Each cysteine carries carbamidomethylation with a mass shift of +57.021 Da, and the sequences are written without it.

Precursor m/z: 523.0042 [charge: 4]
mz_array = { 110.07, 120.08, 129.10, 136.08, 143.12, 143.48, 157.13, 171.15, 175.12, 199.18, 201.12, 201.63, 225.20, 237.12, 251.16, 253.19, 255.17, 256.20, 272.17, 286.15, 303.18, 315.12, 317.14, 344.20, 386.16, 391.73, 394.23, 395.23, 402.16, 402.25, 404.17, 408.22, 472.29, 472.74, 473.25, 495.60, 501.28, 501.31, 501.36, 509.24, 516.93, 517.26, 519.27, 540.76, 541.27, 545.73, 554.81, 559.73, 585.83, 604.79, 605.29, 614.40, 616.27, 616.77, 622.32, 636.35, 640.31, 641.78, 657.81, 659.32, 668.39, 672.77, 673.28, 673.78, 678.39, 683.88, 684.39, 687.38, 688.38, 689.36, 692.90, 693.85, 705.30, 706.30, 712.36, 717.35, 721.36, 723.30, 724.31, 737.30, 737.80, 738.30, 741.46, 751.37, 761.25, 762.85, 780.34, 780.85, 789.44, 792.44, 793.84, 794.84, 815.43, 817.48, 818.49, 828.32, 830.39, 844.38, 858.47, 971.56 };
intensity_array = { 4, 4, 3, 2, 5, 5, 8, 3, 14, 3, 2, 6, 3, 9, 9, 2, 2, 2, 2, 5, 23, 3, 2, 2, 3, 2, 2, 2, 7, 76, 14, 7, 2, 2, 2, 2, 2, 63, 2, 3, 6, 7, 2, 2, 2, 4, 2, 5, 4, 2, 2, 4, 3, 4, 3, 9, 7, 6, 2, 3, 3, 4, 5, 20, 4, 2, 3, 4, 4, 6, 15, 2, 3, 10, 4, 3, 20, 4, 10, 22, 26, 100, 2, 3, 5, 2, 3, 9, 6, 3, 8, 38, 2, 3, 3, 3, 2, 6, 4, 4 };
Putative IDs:
1) RCSPFGM(+15.99)EHLDEIVVQR, 99%
Formula: C88H141N27O28S2
Matched intensity: 57%
Protein's organism: Caenorhabditis elegans
Peaks accounted for:
175.12,y1
303.18,y2
402.25,y3
201.63,y3^2+
501.31,y4
251.16,y4^2+
614.40,y5
858.47,y7
971.56,y8
554.81,y9^2+
721.36,y12^2+
317.14,b2
404.17,b3
559.73,b9^2+
616.27,b10^2+
673.78,b11^2+
738.30,b12^2+
794.84,b13^2+
844.38,b14^2+
286.15,y2-NH3
689.36,y12-CH4SO^2+
712.36,y12-H2O^2+
386.16,b3-H2O
110.07,imm H
120.08,imm F
616.77,b10^2+ M+1

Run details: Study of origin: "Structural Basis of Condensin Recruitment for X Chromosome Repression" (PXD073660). The sample analysed here came from Caenorhabditis elegans. Sample details: treatment: BS3 cross-linking; dose: 0.5 mM BS3; extract: in-gel trypsin digest of cross-linked bands. Protease used: trypsin. The data come from Orbitrap Ascend.